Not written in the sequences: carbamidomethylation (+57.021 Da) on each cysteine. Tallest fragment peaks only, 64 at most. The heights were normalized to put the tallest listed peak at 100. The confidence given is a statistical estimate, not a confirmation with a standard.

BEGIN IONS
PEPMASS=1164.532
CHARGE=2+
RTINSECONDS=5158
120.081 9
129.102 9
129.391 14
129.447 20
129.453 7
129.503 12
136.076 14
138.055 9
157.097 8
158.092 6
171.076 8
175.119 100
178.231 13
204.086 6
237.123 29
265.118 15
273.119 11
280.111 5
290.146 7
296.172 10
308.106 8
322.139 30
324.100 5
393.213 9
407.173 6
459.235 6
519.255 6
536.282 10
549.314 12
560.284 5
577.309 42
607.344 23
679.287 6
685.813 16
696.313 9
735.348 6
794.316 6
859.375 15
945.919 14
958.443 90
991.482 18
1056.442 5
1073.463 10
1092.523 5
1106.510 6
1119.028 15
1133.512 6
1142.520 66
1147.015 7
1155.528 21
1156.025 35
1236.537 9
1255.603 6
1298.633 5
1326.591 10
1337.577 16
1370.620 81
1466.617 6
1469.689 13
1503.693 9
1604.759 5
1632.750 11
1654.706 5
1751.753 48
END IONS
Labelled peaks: 175.119 = y1 +R | 290.146 = y2 +D | 536.282 = y4 +FV | 696.313 = y5 +C | 859.375 = y6 +Y | 958.443 = y7 +V | 1073.463 = y8 +D | 1236.537 = y9 +Y | 1337.577 = y10 +T | 1466.617 = y11 +E | 1654.706 = y13 +ST | 1751.753 = y14 +P | 265.118 = b2 +TY | 322.139 = b3 +G | 577.309 = b5 +VR | 991.482 = b9 | 1092.523 = b10 +T | 1255.603 = b11 +Y | 1370.620 = b12 +D | 685.813 = b12^2+ | 1469.689 = b13 +V | 735.348 = b13^2+ | 1632.750 = b14 +Y | 158.092 = y1-17 | 273.119 = y2-17 | 519.255 = y4-17 | 679.287 = y5-17 | 1056.442 = y8-17 | 945.919 = y15-17^2+ | 560.284 = b5-17 | 237.123 = a2 | 549.314 = a5 | 1604.759 = a14 | 1155.528 = prec-18^2+ | 1156.025 = prec-17^2+ | 129.102 = internal GV-28 | 157.097 = internal GV | 280.111 = internal CF-28 | 308.106 = internal CF | 324.100 = internal YC | 407.173 = internal CFV | 120.081 = immonium F | 136.076 = immonium Y
Assignment: TYGVRPSTETYDVYCFVDR (near certain, 99%)
Intensity explained: 75%
Backbone bonds with an ion: 14 of 18
Protein match: Aggrecan core protein (ACAN, P16112)
Precursor neutral mass: 2327.049 Da
Residues the ladder does not order: T1-Y2, V4-R5, S7-T8, F16-V17

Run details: Sample: Homo sapiens. Recorded for this sample: material: annulus fibrosus; treatment: ex vivo explant culture with heavy arginine and lysine in hypoxia (1% oxygen); time: 7 days; medium: arginine- and lysine-free alpha-MEM with 10% dialysed FBS, Arg6 and Lys4. Cleavage enzyme: trypsin. How were the spectra acquired? On Orbitrap Fusion Lumos, using HCD.